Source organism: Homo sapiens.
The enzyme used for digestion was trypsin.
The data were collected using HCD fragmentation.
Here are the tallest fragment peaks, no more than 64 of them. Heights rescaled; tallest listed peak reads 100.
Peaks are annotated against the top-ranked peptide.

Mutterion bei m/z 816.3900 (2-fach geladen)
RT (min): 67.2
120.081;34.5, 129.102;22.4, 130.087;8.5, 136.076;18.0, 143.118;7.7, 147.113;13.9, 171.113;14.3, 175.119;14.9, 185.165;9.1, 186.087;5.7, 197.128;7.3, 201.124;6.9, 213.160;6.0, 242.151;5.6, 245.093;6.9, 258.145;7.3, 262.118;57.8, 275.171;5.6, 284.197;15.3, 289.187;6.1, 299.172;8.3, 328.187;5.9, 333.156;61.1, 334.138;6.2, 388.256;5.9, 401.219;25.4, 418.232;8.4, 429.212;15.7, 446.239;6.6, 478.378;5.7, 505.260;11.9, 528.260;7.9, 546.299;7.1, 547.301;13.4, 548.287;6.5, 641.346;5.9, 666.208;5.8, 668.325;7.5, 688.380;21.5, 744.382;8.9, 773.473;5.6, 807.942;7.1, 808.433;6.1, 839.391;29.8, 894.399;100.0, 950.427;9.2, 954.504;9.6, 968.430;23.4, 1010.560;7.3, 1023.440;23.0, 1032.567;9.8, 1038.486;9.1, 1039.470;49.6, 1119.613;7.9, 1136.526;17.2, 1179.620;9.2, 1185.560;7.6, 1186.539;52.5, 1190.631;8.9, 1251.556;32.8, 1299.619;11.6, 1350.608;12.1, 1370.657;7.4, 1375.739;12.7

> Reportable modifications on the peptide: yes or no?
Yes. What should be reported: deamidation on Q7.

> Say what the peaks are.
147.113 -> y1 | 289.187 -> y3 | 418.232 -> y4 | 505.260 -> y5 | 668.325 -> y6 | 839.391 -> y8 | 968.430 -> y9 | 1039.470 -> y10 | 1186.539 -> y11 | 1299.619 -> y12 | 1370.657 -> y13 | 262.118 -> b2 | 333.156 -> b3 | 446.239 -> b4 | 129.102 -> y1-H2O | 130.087 -> y1-NH3 | 201.124 -> y2-NH3 | 950.427 -> y9-H2O | 245.093 -> b2-NH3 | 429.212 -> b4-NH3 | 186.087 -> int. NA | 299.172 -> int. NAL | 120.081 -> imm(F) | 136.076 -> imm(Y)

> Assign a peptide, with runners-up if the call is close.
{"FNALFAQ[Deamidated]GNYSEAAK": "98%"}

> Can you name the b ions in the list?
b2, b3 and b4.

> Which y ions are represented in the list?
y1, y3, y4, y5, y6, y8, y9, y10, y11, y12 and y13.

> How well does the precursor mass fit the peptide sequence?
The m/z calculates to 816.3886, so the error is +1.7 ppm.

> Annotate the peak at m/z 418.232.
The peak at m/z 418.232 is y4: the last 4 residues (EAAK), charge 1+.